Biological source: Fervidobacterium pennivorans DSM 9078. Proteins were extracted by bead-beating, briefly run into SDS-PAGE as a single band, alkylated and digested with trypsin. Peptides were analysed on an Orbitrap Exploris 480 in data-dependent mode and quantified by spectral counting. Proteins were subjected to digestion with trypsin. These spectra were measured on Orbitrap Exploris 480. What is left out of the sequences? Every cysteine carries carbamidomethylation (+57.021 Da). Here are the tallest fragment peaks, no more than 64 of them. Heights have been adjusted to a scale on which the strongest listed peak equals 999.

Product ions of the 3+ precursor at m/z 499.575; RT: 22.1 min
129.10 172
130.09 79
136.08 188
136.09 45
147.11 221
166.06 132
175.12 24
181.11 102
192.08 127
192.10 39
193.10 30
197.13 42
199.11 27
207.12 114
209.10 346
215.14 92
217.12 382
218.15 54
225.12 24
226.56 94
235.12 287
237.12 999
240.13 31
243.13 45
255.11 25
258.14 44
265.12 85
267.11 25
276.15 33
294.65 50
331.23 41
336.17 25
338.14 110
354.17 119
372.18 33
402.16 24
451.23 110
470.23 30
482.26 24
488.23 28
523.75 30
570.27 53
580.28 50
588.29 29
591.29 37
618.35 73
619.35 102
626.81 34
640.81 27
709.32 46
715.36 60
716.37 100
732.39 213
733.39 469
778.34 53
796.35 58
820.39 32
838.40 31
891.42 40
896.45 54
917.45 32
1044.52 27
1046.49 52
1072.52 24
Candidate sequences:
  AHELEESIHPHPT (prob. 0.99)
Formula: C65H97N19O22; Calculated mass: 1495.7056 Da; Explained intensity: 28%; Backbone bonds with an ion: 9 of 12; Protein: Dihydrolipoyl dehydrogenase (Ferpe_0825, H9UBP8); Organism: Fervidobacterium pennivorans; Measured neutral mass: 1495.703 Da
Explained peaks:
ion	m/z
y2	217.12
b2	209.10
int ELE-18	354.17
b3	338.14
b4	451.23
a2	181.11
b7	796.35
b7-18	778.34
y5-18	570.27
b9	1046.49
y5(2+)	294.65
b5	580.28
b6	709.32
b8-18	891.42
int ELE	372.18
y8	917.45
b9(2+)	523.75
y5	588.29
y2-18	199.11
b11(2+)	640.81
y3-18	336.17